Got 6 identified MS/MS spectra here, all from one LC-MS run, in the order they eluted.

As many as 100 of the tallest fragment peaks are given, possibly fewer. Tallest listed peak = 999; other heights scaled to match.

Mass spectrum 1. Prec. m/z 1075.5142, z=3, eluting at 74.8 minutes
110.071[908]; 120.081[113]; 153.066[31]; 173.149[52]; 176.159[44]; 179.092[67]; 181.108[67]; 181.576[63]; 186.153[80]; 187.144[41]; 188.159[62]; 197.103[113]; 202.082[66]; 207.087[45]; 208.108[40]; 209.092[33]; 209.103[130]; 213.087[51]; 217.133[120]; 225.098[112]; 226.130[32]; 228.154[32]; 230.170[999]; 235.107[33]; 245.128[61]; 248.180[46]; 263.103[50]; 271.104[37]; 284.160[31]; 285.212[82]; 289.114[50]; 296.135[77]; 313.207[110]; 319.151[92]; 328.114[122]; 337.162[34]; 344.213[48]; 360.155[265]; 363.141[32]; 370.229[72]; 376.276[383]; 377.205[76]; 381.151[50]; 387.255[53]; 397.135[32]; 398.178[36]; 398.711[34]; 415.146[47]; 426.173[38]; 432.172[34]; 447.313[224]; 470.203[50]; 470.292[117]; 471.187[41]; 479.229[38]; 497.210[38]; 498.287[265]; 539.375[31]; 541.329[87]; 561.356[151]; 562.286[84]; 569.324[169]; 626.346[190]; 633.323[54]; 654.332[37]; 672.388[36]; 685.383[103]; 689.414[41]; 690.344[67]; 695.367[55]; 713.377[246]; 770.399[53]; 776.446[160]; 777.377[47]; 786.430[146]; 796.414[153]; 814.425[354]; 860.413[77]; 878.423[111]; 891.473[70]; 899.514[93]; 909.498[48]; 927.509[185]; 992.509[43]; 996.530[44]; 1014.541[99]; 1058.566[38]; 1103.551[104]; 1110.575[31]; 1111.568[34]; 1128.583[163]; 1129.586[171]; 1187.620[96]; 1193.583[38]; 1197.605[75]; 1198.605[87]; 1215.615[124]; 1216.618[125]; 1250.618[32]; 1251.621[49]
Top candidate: (+229.16)-M(+15.99)GQAGSTISNSHAQPFDFPDDSQNAK(+229.16)
Chance of being right: 99%
PTMs: a TMT 6/10/11-plex tag on the N-terminus, oxidation on M1 and a TMT 6/10/11-plex tag on K26
Monoisotopic mass: 3223.5246 Da
Measured neutral mass: 3223.521 Da
Explained peaks:
Imm-H	110.071
Imm-F	120.081
tag ion	230.170
int SNS-H2O	271.104
int SNS	289.114
int SHA	296.135
int PDD	328.114
int HAQ	337.162
int PFD	360.155
b2-CH4SO	370.229
y1	376.276
b1	377.205
int PDDS	415.146
int SNSH	426.173
y2	447.313
b3-CH4SO	498.287
y3	561.356
b3	562.286
b4-CH4SO	569.324
b5-CH4SO	626.346
b4	633.323
y4-NH3	672.388
y4	689.414
b5	690.344
b6-CH4SO	713.377
y5	776.446
b6	777.377
b7-CH4SO	814.425
b7-H2O	860.413
b7	878.423
y6	891.473
b8-CH4SO	927.509
b9-CH4SO	1014.541
y8	1103.551
b10-CH4SO	1128.583
b10-CH4SO M+1	1129.586
b11-CH4SO	1215.615
b11-CH4SO M+1	1216.618
y9	1250.618
y9 M+1	1251.621

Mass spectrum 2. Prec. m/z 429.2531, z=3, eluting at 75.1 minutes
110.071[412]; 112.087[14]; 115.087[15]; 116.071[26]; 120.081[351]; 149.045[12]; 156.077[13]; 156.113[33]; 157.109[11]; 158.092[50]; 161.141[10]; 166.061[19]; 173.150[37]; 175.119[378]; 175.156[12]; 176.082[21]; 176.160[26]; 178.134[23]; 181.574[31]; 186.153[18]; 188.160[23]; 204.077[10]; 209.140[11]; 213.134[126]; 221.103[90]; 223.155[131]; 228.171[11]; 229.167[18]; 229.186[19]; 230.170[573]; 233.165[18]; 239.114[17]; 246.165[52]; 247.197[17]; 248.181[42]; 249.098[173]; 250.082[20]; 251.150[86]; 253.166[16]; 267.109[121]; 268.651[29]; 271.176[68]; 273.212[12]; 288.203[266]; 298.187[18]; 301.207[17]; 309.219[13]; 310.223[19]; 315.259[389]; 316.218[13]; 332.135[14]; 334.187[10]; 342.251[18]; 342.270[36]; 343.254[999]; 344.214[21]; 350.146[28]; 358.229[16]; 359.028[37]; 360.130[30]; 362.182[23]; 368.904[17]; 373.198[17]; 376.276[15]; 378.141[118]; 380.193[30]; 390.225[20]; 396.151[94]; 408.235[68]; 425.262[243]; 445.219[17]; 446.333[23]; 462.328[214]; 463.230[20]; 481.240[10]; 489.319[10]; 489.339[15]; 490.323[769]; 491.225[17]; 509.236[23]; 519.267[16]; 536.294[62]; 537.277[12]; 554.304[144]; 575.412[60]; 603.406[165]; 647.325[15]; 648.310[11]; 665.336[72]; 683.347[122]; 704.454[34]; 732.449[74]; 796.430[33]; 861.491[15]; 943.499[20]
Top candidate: (+229.16)-LFLEEHIR
Chance of being right: 99%
PTMs: a TMT 6/10/11-plex tag on the N-terminus
Monoisotopic mass: 1284.7393 Da
Measured neutral mass: 1284.737 Da
Explained peaks:
Imm-H	110.071
Imm-R-NH3	112.087
Imm-F	120.081
y1-H2O	157.109
y1-NH3	158.092
y1	175.119
y3²⁺	213.134
int HI-CO	223.155
tag ion	230.170
int EH-CO	239.114
int EH-H2O	249.098
int HI	251.150
int EH	267.109
y4-H2O²⁺	268.651
y2-NH3	271.176
y2	288.203
a1	315.259
b1	343.254
int EHI-H2O	362.182
int EEH-H2O	378.141
int EHI	380.193
int EEH	396.151
y3-NH3	408.235
y3	425.262
a2	462.328
b2	490.323
int LEEH	509.236
y4-H2O	536.294
y4-NH3	537.277
y4	554.304
a3	575.412
b3	603.406
y5-H2O	665.336
y5	683.347
a4	704.454
b4	732.449
y6	796.430
b5	861.491
y7	943.499

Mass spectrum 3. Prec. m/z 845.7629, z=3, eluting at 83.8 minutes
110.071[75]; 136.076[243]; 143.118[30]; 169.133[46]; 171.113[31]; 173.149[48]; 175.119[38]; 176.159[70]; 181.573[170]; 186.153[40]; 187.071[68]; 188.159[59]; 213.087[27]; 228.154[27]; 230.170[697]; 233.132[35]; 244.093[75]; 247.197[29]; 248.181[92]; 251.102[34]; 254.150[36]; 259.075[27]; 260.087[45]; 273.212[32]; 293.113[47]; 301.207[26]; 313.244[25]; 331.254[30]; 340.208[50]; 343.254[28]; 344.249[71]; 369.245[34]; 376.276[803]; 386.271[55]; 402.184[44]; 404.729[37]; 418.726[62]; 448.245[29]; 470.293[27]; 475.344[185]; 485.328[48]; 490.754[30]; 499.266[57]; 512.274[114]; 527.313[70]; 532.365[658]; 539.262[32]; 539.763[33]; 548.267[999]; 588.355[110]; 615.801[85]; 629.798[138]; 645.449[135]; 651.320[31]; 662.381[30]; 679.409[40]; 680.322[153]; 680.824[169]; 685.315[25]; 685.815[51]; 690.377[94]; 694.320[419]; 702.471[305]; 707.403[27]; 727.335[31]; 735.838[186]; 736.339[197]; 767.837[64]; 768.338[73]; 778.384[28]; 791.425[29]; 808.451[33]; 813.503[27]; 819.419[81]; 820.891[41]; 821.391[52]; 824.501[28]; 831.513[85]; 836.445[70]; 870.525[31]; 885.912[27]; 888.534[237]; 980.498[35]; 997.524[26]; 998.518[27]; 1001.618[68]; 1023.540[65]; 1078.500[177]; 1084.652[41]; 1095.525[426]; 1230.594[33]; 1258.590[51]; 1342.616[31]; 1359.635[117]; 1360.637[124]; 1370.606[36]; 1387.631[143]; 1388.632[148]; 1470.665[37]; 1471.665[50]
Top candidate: (+229.16)-RTGYESGDYEM(+15.99)LGEGLGVK(+229.16)
Chance of being right: 99%
PTMs: a TMT 6/10/11-plex tag on the N-terminus, oxidation on M11 and a TMT 6/10/11-plex tag on K19
Monoisotopic mass: 2534.2728 Da
Measured neutral mass: 2534.267 Da
Explained peaks:
Imm-Y	136.076
int LG-CO	143.118
int LG	171.113
int GE	187.071
tag ion	230.170
int GEG	244.093
int SGD	260.087
int YE	293.113
y1	376.276
b1	386.271
b5²⁺	418.726
b2-NH3	470.293
y2	475.344
b7²⁺	490.754
b3-NH3	527.313
y3	532.365
b8-H2O²⁺	539.262
b8-H2O²⁺ M+1	539.763
b8²⁺	548.267
b9²⁺	629.798
y4	645.449
a4	679.409
b10-H2O²⁺	685.315
b4-NH3	690.377
b10²⁺	694.320
y5	702.471
b4	707.403
b11²⁺	767.837
b11²⁺ M+1	768.338
a5	808.451
y6-H2O	813.503
b5-NH3	819.419
y6	831.513
b5	836.445
y7-H2O	870.525
y7	888.534
b7	980.498
y8	1001.618
b8-NH3	1078.500
y9-CH4SO	1084.652
b8	1095.525
a9	1230.594
b9	1258.590
a10	1359.635
a10 M+1	1360.637
b10-NH3	1370.606
b10	1387.631
b10 M+1	1388.632
b11-CH4SO	1470.665
b11-CH4SO M+1	1471.665

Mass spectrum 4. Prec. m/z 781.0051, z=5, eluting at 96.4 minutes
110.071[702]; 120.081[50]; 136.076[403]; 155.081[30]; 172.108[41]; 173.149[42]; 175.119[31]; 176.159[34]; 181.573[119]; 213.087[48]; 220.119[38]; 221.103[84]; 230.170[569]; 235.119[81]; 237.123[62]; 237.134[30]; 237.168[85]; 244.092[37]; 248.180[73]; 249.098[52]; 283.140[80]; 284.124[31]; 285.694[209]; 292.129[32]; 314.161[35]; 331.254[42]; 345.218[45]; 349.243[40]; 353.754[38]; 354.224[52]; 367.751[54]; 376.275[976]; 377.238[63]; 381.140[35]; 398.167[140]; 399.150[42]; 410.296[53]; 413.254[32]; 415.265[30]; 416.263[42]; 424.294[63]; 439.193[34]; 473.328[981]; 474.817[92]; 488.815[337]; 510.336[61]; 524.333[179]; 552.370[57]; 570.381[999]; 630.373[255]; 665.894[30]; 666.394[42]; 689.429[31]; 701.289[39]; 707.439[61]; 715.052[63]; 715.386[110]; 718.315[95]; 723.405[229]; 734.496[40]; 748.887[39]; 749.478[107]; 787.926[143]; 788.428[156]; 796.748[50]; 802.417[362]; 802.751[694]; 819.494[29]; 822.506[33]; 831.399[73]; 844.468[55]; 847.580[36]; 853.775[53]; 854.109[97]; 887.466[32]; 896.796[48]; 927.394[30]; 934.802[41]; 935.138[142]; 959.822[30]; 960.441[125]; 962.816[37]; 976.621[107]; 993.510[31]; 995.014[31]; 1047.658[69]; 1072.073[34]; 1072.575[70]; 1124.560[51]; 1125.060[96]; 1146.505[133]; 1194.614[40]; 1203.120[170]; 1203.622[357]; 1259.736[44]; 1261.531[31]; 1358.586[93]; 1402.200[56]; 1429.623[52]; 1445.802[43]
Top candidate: (+229.16)-FK(+229.16)LEAPDADELPRSDFDPGQDTYQHPPK(+229.16)
Chance of being right: 99%
PTMs: a TMT 6/10/11-plex tag on the N-terminus, a TMT 6/10/11-plex tag on K2 and a TMT 6/10/11-plex tag on K28
Monoisotopic mass: 3899.9939 Da
Measured neutral mass: 3899.989 Da
Explained peaks:
Imm-H	110.071
Imm-F	120.081
Imm-Y	136.076
int PG	155.081
int PD	213.087
tag ion	230.170
int HP	235.119
y2²⁺	237.168
int QD	244.092
int PGQ	283.140
int APD	284.124
y3²⁺	285.694
int YQ	292.129
a1	349.243
y4²⁺	354.224
b2²⁺	367.751
y1	376.275
b1	377.238
int DPGQ	398.167
int PDAD	399.150
b3²⁺	424.294
y2	473.328
b4²⁺	488.815
b5²⁺	524.333
y3-H2O	552.370
y3	570.381
b7²⁺	630.373
b8²⁺	665.894
b8²⁺ M+1	666.394
y4-H2O	689.429
y4	707.439
b15³⁺	715.052
b15³⁺ M+1	715.386
int PRSDFD	718.315
b9²⁺	723.405
b2	734.496
y11²⁺	748.887
b10²⁺	787.926
b10²⁺ M+1	788.428
b17³⁺	802.417
b17³⁺ M+1	802.751
b11²⁺	844.468
b3	847.580
b19³⁺	853.775
b19³⁺ M+1	854.109
b21³⁺	934.802
b4	976.621
b5	1047.658
b15²⁺	1072.073
b15²⁺ M+1	1072.575
b17-NH3²⁺	1194.614
b17²⁺	1203.120
b17²⁺ M+1	1203.622
b7	1259.736
b9	1445.802

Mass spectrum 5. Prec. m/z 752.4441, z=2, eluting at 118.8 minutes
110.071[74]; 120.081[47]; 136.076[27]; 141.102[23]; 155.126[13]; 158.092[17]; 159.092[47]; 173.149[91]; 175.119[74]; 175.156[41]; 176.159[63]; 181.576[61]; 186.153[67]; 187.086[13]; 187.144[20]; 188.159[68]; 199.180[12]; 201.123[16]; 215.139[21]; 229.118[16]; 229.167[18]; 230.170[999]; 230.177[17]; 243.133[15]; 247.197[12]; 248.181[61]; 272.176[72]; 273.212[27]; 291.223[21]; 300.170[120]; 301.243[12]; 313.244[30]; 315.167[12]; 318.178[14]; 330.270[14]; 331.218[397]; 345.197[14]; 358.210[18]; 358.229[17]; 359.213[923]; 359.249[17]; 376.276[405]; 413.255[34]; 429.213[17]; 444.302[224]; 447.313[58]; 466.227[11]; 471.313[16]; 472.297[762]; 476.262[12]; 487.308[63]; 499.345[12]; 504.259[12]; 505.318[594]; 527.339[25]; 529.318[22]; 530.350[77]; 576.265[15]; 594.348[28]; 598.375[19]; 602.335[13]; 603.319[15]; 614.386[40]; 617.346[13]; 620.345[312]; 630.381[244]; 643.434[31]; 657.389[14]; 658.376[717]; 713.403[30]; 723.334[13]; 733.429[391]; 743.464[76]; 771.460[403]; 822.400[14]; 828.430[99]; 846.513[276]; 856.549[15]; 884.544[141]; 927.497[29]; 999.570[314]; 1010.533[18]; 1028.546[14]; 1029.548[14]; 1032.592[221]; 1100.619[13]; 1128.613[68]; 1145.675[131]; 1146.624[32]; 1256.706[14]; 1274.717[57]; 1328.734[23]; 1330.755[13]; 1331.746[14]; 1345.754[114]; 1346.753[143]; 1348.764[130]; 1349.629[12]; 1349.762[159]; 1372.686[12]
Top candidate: (+229.16)-ELWIIDEK(+229.16)
Chance of being right: 99%
PTMs: a TMT 6/10/11-plex tag on the N-terminus and a TMT 6/10/11-plex tag on K8
Monoisotopic mass: 1502.8750 Da
Measured neutral mass: 1502.874 Da
Explained peaks:
Imm-W	159.092
int ID-CO	201.123
int ID	229.118
tag ion	230.170
int LW-CO	272.176
int LW	300.170
a1	331.218
y4-H2O²⁺	358.210
b1	359.213
y1-NH3	359.249
y1	376.276
int LWI	413.255
a2	444.302
b2	472.297
y2-H2O	487.308
y2	505.318
y3-H2O	602.335
y3-NH3	603.319
y3	620.345
a3	630.381
b3	658.376
y4	733.429
a4	743.464
b4	771.460
y5	846.513
a5	856.549
b5	884.544
b6	999.570
y6	1032.592
a7	1100.619
b7	1128.613
y7	1145.675

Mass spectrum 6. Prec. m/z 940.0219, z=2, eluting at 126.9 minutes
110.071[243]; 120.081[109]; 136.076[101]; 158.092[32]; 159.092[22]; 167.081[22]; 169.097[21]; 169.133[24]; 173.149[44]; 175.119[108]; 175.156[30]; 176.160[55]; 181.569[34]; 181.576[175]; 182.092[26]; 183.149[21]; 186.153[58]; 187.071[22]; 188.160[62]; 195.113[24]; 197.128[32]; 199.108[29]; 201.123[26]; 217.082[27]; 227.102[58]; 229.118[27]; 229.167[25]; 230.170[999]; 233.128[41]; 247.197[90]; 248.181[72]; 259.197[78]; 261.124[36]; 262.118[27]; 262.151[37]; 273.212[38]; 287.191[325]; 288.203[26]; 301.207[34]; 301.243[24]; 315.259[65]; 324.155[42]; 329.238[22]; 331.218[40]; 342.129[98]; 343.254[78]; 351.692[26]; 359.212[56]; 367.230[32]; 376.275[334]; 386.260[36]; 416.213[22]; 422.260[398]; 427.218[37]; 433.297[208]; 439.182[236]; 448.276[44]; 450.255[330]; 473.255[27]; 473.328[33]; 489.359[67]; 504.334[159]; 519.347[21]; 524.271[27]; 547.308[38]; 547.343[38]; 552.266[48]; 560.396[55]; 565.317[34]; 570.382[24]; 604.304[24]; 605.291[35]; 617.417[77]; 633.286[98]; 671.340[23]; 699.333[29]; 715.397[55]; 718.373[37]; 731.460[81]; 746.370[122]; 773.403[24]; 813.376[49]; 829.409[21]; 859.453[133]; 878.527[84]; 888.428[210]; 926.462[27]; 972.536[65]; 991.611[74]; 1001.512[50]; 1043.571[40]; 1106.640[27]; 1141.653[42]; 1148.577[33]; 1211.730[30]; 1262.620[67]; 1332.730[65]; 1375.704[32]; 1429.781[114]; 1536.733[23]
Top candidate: (+229.16)-GYPPEDIFNLAGK(+229.16)
Chance of being right: 99%
PTMs: a TMT 6/10/11-plex tag on the N-terminus and a TMT 6/10/11-plex tag on K13
Monoisotopic mass: 1878.0293 Da
Measured neutral mass: 1878.029 Da
Explained peaks:
Imm-F	120.081
Imm-Y	136.076
tag ion	230.170
a1	259.197
b1	287.191
int PPE	324.155
int PED	342.129
y1	376.275
a2	422.260
y2	433.297
int PPED	439.182
b2	450.255
y3	504.334
b3	547.308
int PPEDI	552.266
y4	617.417
int PPEDIF	699.333
y11²⁺	715.397
y5	731.460
b5	773.403
y6	878.527
b6	888.428
y7	991.611
b7	1001.512
y8	1106.640
b8	1148.577
b9	1262.620
y10	1332.730
b10	1375.704
y11	1429.781

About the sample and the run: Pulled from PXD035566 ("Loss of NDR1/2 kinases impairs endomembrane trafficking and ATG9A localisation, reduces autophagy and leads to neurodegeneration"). The sample was prepared from Mus musculus. Conditions of this sample: strain: C57BL/6J background; material: hippocampus; time: postnatal day 20; extract: total proteome (phospho-enrichment flow-through), high-pH reversed-phase fraction; tmt mix: 5 control and 5 Ndr1/2 double knockout hippocampi; fraction: high-pH fraction 4. Digested with trypsin. Spectra were recorded on Orbitrap Eclipse using HCD fragmentation.